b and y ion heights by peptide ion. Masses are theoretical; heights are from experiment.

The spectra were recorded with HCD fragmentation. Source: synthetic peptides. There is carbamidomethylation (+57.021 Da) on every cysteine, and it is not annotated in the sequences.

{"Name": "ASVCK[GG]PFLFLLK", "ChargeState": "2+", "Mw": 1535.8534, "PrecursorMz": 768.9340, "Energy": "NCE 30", "mzs": [147.11,159.08,258.14,260.20,373.28,418.18,520.35,633.43,640.37,660.31,689.90,733.42,877.55,1017.52,1119.69,1164.59,1277.67,1279.72], "intensities": [18,5,3,13,10,7,11,5,30,18,17,7,100,4,26,6,5,17], "label": ["y_1","b_2","b_3","y_2","y_3","b_4","y_4","y_5","y_9^2+","b_5","y_10^2+","y_11^2+","y_7","b_8","y_8","b_9","b_10","y_9"]}

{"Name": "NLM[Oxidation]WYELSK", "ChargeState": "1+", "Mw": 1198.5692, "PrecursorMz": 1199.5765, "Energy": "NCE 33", "mzs": [147.11,228.13,234.14,347.23,375.17,476.27,561.25,639.33,724.31,825.41,853.35,966.44,972.45], "intensities": [5,33,19,26,100,36,27,50,15,38,15,4,9], "label": ["y_1","b_2","y_2","y_3","b_3","y_4","b_4","y_5","b_5","y_6","b_6","b_7","y_7"]}

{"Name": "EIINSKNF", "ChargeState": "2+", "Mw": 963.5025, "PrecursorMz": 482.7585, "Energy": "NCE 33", "mzs": [166.09,243.13,280.13,408.22,495.26,609.30,722.38], "intensities": [30,60,29,43,61,100,67], "label": ["y_1","b_2","y_2","y_3","y_4","y_5","y_6"]}

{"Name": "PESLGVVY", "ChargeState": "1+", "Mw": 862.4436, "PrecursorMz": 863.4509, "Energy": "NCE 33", "mzs": [182.08,227.10,281.15,314.13,427.22,484.24,550.32,583.31,637.36,682.38], "intensities": [2,70,13,100,24,55,1,84,3,17], "label": ["y_1","b_2","y_2","b_3","b_4","b_5","y_5","b_6","y_6","b_7"]}

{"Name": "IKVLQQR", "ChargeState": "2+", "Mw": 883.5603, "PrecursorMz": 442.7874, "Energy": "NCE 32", "mzs": [175.12,242.19,303.18,341.25,386.25,431.24,544.32,643.39,771.48], "intensities": [9,9,3,7,23,9,41,100,13], "label": ["y_1","b_2","y_2","b_3","y_6^2+","y_3","y_4","y_5","y_6"]}